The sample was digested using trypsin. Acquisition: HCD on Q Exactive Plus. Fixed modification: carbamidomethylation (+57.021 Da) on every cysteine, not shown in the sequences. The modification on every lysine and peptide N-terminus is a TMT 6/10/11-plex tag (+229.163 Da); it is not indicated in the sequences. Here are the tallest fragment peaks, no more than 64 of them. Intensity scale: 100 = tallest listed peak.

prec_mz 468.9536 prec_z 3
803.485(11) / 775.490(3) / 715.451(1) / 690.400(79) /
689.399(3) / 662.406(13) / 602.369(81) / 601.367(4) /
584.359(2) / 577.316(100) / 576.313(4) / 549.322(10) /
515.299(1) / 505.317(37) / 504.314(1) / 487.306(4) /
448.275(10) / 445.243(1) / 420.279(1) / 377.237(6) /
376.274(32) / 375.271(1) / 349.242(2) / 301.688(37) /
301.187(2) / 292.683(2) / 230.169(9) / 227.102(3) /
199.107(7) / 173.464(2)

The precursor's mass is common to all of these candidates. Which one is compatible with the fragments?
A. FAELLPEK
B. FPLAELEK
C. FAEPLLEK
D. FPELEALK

Final answer: A, FAELLPEK. b and y ions matched to peaks: 10 for A, 3 for B, 5 for C and 2 for D.

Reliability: 0.99
What each peak is: internal PE-CO at 199.107, internal PE at 227.102, intact tag at 230.169, y3-H2O^2 at 292.683, y3^2 at 301.688, a1 at 349.242, y1 at 376.274, b1 at 377.237, a2 at 420.279, b2 at 448.275, y2-H2O at 487.306, y2 at 505.317, a3 at 549.322, b3 at 577.316, y3-H2O at 584.359, y3 at 602.369, a4 at 662.406, b4 at 690.400, y4 at 715.451, a5 at 775.490, b5 at 803.485